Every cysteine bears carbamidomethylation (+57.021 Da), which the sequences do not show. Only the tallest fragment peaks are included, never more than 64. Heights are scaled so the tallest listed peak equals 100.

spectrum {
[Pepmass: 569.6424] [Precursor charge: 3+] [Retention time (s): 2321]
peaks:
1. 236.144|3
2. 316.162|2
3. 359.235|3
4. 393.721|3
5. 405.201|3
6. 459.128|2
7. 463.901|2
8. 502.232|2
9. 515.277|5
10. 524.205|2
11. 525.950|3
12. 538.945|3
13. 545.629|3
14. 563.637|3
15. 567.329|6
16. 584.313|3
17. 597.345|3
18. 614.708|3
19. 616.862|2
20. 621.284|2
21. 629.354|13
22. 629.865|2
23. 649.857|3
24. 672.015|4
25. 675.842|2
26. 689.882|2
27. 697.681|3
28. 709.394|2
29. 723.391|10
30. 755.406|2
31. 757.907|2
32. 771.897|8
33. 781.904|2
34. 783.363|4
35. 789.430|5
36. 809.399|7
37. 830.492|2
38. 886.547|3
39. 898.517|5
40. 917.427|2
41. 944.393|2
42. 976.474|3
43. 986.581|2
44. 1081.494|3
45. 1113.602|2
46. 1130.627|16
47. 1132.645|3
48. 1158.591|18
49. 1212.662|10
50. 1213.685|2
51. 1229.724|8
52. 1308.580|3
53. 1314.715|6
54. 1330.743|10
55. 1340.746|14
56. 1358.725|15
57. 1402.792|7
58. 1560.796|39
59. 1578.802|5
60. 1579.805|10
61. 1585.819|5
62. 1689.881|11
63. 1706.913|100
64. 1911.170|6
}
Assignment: NRSASIRIPYVTSDK
Chance of being right: 90%
PTMs: none; Formula: C73H123N23O24; Error: -3.4 ppm; Explained intensity: 46%; Observed mass: 1705.905 Da; Order not shown by the fragments: N1-I8, P9-V11, T12-S13
Explained peaks:
y7++	405.201
precursor-H2O+++	563.637
b11++	629.354
b13++	723.391
b14-H2O++	771.897
y7+	809.399
b8+	898.517
b12-H2O+	1340.746
b14+	1560.796
precursor+	1706.913

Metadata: Digested with trypsin. MS used: timsTOF Pro.